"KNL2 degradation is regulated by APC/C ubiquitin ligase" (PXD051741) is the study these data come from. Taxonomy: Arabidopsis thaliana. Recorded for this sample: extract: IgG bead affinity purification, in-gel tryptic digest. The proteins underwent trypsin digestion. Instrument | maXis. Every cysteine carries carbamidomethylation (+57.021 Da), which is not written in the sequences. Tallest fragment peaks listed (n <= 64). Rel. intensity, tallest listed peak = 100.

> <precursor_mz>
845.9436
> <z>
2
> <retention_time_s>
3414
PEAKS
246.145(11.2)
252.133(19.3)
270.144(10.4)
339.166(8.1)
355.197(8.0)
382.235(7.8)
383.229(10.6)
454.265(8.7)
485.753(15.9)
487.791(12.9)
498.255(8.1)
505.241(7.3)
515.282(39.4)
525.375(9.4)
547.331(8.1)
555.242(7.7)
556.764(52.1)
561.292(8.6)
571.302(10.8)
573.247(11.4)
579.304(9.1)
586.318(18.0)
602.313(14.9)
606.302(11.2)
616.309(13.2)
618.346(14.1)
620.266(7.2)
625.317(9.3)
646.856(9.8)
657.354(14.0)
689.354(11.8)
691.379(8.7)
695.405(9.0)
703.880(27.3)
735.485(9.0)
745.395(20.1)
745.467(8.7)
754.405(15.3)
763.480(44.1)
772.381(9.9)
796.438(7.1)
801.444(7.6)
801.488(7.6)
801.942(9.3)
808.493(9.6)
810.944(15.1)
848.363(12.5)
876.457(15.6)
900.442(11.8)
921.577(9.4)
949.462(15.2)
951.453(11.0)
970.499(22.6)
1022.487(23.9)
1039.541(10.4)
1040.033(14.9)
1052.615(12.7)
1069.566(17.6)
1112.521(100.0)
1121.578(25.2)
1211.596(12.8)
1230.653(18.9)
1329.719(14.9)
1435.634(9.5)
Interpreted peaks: [(505.24, "y4"), (620.27, "y5 +D"), (848.36, "y7 +LD")]
Top hit: KGAVFNLLLDDGWDK (uncertain)
Measured neutral mass: 1689.873 Da